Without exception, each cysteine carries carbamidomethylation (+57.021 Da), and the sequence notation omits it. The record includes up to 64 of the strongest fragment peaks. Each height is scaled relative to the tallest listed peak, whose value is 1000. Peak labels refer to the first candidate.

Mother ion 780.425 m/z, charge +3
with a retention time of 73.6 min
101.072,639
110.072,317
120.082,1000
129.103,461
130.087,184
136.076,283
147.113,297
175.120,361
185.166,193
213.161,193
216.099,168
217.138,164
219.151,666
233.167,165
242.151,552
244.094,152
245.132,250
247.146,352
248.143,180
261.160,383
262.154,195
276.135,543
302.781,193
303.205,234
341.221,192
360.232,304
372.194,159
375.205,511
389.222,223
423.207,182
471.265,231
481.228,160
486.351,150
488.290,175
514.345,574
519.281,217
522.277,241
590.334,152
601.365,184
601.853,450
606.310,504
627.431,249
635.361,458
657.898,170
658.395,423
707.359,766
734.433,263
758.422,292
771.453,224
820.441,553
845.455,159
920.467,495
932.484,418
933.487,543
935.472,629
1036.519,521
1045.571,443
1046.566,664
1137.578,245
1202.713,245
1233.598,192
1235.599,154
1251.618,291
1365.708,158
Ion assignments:
ion	m/z
y1	147.11
y3	303.21
y5	519.28
y6	606.31
y7	707.36
y8	820.44
y9	935.47
y10	1036.52
y11	1137.58
y12	1251.62
b2	247.15
b3	375.21
b4	522.28
b5	635.36
b6	734.43
b10	1202.71
y1-H2O	129.10
y1-NH3	130.09
y12-H2O	1233.60
a2	219.15
int VLQ	341.22
int FLV	360.23
int QFL	389.22
int FQF	423.21
int QFLV	488.29
immonium Q	101.07
immonium F	120.08
Candidate: VFQFLVLQLNTTDLTSSEGVK
Assignment confidence: 0.99
PTMs: none | Intensity explained: 50% | Backbone bonds with an ion: 15 of 20 | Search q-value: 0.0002 | Neutral mass: 2338.253 Da | Stretches of unproven order: V1-F2, L7-L9, S17-E18, G19-V20

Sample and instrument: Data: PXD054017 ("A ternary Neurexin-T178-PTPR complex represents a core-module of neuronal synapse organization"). Species in the dataset: Mus musculus and Rattus norvegicus. Protease for the digest: trypsin. Fragmented using HCD.